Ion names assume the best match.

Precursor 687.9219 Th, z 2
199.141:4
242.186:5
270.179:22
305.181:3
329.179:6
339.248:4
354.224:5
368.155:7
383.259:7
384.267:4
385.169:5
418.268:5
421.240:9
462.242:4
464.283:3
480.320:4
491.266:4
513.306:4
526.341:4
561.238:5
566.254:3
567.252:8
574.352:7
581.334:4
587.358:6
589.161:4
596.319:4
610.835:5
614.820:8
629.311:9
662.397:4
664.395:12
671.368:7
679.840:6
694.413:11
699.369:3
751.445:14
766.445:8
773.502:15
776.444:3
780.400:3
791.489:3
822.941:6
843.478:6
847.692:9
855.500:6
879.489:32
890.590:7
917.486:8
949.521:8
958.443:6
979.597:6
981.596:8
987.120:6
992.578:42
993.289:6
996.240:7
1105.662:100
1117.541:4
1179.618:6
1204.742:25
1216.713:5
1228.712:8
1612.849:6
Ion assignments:
* 305.181 = y3
* 418.268 = y4
* 581.334 = y5
* 694.413 = y6
* 879.489 = y8
* 992.578 = y9
* 1105.662 = y10
* 1204.742 = y11
* 270.179 = b2
* 383.259 = b3
* 1228.712 = b11
* 664.395 = b6-17
* 242.186 = a2
Ranked matches:
* [Carbamidomethyl]-LVLLNAIYLSAK | likely

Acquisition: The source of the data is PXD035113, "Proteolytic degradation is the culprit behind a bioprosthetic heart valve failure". In terms of species, the sample is from Homo sapiens. Protease used: trypsin. The instrument was maXis.